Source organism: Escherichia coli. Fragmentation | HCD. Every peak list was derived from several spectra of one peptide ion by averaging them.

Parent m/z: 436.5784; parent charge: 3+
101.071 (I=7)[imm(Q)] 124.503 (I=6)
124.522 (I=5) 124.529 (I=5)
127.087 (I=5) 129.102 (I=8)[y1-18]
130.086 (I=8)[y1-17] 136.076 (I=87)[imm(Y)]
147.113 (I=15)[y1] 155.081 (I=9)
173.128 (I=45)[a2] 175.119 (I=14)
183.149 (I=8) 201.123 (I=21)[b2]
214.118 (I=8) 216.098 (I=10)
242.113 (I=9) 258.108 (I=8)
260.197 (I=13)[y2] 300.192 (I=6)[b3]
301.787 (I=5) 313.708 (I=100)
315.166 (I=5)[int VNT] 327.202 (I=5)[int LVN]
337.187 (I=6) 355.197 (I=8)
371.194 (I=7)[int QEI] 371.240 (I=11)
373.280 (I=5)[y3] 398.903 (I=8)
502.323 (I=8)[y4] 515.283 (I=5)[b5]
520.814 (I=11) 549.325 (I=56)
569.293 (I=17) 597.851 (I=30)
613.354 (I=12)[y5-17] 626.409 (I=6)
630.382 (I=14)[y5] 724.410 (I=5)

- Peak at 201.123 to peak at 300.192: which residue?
  Spacing 99.069 -> valine (V), residue mass 99.068.

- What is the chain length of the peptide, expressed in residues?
  11 residues.

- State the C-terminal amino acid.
  K (lysine).

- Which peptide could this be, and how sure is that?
  SLVNTYQEILK
Reliability: 99%
Alternative assignments: none in contention

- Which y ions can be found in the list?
  y1, y2, y3, y4 and y5.

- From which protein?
  Cytosol non-specific dipeptidase (pepD, P15288), residues 278 to 288.